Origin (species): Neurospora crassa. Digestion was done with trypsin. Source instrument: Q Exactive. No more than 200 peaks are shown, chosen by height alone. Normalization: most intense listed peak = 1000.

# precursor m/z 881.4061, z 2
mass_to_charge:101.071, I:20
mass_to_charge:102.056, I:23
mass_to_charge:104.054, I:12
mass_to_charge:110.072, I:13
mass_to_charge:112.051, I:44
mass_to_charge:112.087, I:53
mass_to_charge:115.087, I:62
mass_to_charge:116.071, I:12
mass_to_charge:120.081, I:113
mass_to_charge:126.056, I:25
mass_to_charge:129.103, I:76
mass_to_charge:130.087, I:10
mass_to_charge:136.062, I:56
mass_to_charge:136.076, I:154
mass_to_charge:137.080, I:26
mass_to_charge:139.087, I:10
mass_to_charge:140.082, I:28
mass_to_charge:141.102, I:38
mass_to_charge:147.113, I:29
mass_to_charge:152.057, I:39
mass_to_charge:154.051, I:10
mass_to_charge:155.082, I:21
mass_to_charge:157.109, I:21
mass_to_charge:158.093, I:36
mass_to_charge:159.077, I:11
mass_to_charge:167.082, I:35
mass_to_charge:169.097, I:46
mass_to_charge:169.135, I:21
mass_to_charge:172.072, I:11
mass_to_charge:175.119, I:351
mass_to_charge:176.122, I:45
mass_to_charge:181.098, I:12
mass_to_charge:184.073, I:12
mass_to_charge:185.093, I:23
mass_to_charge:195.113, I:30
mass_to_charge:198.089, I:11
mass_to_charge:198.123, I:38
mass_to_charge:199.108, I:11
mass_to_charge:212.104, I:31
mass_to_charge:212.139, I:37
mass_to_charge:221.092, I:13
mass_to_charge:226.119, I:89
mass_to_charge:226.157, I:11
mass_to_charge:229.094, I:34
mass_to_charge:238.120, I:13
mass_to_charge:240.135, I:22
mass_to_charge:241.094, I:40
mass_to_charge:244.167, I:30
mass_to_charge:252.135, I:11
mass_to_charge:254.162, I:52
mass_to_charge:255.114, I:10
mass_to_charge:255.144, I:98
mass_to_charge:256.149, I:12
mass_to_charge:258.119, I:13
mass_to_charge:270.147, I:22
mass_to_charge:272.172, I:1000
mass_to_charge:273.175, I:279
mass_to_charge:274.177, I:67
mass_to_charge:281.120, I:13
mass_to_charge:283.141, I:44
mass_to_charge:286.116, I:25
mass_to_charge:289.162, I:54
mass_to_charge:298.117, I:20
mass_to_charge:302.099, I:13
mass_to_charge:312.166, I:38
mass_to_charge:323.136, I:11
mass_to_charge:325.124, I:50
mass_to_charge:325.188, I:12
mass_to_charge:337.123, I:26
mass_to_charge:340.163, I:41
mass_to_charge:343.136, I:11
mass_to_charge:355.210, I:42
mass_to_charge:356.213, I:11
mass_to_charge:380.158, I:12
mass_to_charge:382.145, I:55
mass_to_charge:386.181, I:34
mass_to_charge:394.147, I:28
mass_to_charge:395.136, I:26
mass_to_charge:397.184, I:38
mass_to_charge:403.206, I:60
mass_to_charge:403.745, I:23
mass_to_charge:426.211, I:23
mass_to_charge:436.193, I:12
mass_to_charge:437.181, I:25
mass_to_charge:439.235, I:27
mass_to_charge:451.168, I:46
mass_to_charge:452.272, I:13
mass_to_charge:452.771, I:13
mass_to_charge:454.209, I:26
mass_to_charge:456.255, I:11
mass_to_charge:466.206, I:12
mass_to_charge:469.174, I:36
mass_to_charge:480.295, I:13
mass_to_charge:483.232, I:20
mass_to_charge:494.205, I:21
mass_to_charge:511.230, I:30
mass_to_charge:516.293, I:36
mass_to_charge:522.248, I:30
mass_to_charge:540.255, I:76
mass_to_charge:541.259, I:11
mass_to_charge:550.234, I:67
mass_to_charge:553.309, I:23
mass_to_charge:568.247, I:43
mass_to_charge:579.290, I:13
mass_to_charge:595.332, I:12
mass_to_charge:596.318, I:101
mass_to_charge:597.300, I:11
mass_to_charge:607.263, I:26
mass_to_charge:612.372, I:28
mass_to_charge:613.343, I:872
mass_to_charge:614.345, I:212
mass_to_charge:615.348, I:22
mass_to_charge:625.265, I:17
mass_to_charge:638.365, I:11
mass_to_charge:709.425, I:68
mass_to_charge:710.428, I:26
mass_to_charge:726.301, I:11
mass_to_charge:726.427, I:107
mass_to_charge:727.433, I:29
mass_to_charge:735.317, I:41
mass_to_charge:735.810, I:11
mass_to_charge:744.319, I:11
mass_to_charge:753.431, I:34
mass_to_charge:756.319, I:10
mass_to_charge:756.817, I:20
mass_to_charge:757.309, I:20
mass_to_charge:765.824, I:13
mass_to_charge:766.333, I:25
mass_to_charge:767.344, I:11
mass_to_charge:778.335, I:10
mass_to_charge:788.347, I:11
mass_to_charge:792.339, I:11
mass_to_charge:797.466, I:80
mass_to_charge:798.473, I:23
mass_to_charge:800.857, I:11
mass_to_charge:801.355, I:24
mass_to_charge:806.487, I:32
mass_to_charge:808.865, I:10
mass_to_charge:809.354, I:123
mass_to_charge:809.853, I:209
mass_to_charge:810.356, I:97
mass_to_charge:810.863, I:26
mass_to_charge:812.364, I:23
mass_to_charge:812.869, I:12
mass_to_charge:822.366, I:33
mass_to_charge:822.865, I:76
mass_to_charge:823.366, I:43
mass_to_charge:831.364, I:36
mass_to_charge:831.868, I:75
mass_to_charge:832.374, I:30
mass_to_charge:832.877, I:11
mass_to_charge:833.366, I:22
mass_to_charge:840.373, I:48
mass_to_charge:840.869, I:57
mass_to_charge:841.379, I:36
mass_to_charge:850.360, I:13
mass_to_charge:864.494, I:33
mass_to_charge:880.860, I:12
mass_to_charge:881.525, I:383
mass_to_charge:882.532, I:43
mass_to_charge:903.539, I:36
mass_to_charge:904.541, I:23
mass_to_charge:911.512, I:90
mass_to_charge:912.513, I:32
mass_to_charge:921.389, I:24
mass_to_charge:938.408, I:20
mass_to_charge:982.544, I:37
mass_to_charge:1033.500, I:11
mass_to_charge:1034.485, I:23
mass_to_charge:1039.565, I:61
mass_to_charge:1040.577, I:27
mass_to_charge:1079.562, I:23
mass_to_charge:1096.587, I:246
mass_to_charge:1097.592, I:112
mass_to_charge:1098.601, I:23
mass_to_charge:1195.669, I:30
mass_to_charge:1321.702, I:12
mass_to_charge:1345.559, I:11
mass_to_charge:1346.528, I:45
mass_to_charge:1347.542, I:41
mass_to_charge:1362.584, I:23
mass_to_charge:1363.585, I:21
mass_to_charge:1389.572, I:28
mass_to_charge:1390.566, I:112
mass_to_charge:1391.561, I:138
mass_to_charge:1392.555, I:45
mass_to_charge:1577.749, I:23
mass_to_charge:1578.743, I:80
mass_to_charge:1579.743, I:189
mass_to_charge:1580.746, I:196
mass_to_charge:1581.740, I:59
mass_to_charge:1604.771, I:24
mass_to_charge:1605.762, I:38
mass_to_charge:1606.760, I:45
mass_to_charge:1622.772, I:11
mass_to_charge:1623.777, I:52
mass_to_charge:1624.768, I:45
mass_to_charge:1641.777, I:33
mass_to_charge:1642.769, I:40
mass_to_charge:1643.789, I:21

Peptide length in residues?
Length: 20 residues.

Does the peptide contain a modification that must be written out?
Reportable modification: yes; phosphorylation on S8.

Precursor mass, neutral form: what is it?
With 1.00728 as the proton mass, (m/z − 1.00728) × 2 = 1760.798 Da.

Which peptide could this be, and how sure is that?
GGGGGGGS(ph)VGGANALPLNNR
Assignment confidence: 0.99
Next best: nothing close

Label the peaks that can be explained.
imm(R-NH3) 112.087
y1-H2O 157.109
y1-NH3 158.093
b3 172.072
y1 175.119
y1 iso1 176.122
b4 229.094
a5 258.119
b5 286.116
y2 289.162
b6-H2O 325.124
int PLN 325.188
b6 343.136
b7-H2O 382.145
y3-NH3 386.181
y3 403.206
b8-H3PO4 469.174
y4 516.293
b9-H3PO4 568.247
y5-NH3 596.318
y5 613.343
y5 iso1 614.345
y5 iso2 615.348
b10-H3PO4 625.265
y6 726.427
y6 iso1 727.433
y7 797.466
y7 iso1 798.473
y8 911.512
y8 iso1 912.513
b14-H3PO4 938.408
y9 982.544
y10 1039.565
y10 iso1 1040.577
y11-NH3 1079.562
y11 1096.587
y11 iso1 1097.592
y11 iso2 1098.601
y12 1195.669
y14-H3PO4 1321.702

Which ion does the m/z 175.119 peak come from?
The ion at m/z 175.119 is y1, corresponding to the last residue (R), charge 1+.

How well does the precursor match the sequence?
The mass error is +1.2 ppm, as the calculated m/z is 881.4050.

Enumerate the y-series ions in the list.
y1, y2, y3, y4, y5, y6, y7, y8, y9, y10, y11 and y12.